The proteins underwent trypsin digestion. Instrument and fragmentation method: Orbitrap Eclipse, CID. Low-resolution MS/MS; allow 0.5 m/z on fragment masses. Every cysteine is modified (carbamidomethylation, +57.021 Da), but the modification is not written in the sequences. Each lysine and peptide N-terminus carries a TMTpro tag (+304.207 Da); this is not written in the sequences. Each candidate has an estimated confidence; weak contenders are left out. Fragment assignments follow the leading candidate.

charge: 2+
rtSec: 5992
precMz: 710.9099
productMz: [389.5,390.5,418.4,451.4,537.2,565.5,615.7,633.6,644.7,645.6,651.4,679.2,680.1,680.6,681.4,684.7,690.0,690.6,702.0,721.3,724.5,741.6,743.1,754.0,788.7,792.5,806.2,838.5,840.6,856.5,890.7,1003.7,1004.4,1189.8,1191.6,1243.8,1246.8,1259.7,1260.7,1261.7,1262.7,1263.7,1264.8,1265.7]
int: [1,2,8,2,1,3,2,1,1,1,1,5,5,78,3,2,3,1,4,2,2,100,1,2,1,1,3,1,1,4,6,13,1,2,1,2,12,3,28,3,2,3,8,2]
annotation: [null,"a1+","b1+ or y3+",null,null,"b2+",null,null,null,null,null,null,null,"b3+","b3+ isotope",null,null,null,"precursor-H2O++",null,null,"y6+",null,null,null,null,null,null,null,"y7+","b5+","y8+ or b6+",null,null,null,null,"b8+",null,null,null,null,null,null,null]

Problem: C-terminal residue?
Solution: Arginine, written R.

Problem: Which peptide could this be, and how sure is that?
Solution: LFDPIIQDR
Probability: 0.99
Not ruled out: n/a

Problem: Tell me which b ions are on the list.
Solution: b2, b3, b5 and b8.

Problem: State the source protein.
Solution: Creatine kinase M-type (Ckm, P07310), residues 88 to 96.

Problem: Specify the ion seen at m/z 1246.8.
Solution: Peak m/z 1246.8 -> b8+: the first 8 residues (LFDPIIQD), charge 1+.

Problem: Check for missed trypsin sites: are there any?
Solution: None were missed.